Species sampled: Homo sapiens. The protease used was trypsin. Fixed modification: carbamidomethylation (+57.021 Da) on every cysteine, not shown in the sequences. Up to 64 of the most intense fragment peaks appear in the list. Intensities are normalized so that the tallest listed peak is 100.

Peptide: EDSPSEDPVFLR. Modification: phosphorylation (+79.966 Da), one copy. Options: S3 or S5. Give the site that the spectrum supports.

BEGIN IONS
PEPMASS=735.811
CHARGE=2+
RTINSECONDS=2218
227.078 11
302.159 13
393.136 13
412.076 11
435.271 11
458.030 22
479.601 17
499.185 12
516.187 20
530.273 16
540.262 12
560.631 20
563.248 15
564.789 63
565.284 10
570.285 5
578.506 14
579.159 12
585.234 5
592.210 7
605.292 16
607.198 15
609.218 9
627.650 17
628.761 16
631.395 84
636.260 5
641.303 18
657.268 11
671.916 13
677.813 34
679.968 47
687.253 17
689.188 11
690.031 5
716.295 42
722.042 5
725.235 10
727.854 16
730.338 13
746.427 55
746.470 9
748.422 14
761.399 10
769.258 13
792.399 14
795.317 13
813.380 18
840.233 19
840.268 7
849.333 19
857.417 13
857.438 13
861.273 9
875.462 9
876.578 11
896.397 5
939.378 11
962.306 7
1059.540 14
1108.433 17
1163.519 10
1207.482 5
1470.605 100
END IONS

The site of modification is S3; the peptide is EDS(ph)PSEDPVFLR. When tested against b3 at 412.076, y9++ at 530.273 and y9 at 1059.540, the placement at S3 holds and the placement at S5 does not.

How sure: 0.99
Assigned peaks:
412.076 b3
435.271 y3
530.273 y9++
564.789 y10-H3PO4++
631.395 y5
746.427 y6
840.233 b7
857.438 y7-H2O
875.462 y7
1059.540 y9